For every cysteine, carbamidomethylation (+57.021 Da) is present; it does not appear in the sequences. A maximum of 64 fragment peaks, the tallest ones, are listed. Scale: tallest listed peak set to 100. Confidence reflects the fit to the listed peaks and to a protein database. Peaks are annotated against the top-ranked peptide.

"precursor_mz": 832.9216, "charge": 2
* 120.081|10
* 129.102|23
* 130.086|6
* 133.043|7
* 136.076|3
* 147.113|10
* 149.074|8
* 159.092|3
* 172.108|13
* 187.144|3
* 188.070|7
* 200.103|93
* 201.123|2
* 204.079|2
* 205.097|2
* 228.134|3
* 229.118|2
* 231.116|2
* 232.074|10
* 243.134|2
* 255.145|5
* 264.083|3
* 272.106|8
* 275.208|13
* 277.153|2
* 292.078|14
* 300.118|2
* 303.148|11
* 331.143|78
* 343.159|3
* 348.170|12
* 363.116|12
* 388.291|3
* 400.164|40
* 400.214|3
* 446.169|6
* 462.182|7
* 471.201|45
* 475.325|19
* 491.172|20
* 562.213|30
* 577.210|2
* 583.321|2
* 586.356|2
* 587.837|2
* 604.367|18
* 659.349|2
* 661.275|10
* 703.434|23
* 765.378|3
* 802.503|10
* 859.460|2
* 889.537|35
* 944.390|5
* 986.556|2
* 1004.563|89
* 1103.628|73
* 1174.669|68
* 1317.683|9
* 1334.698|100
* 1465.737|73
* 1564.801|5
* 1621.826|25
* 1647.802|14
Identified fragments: y1 +K = 147.113, y2 +K = 275.208, y3 +L = 388.291, y4 +S = 475.325, y5 +E = 604.367, y6 +V = 703.434, y7 +V = 802.503, y8 +S = 889.537, y9 +D = 1004.563, y10 +V = 1103.628, y11 +A = 1174.669, y11^2 = 587.837, y12 +C = 1334.698, y13 +M = 1465.737, y14 +V = 1564.801, b2 +(carb)-GV = 200.103, b3 +M = 331.143, b4 +C = 491.172, b5 +A = 562.213, b6 +V = 661.275, y1-18 = 129.102, y1-17 = 130.086, y5-18 = 586.356, y9-18 = 986.556, y12-17 = 1317.683, b9-18 = 944.390, a2 = 172.108, a3 = 303.148, int SL = 201.123, int CA-28 = 204.079, int VE = 229.118, int VM = 231.116, int CA = 232.074, int MC-28 = 264.083, int MC = 292.078, int MCA = 363.116, int CAVD = 446.169, int VMCA = 462.182, imm C(cam) = 133.043
Candidate: (carb)-GVMCAVDSVVESLKK
Confidence: good
Modifications: carbamylation on the N-terminus
Error: +0.8 ppm
Share of listed intensity explained: 81%
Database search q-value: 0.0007
From protein: Heat shock protein 60 (NEMVEDRAFT_v1g178049, A7RHS7)
Position in protein: 153-167
Protein's organism: Nematostella vectensis
Precursor neutral mass: 1663.829 Da

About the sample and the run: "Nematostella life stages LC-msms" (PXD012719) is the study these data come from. The specimen is from Nematostella vectensis. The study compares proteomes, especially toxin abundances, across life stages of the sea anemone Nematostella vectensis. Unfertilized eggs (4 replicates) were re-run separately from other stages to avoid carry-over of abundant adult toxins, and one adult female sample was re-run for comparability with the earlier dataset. Digested with trypsin. Mass spectrometer used: Q Exactive. Fragments with a clear isotope pattern were recalculated as singly charged ions.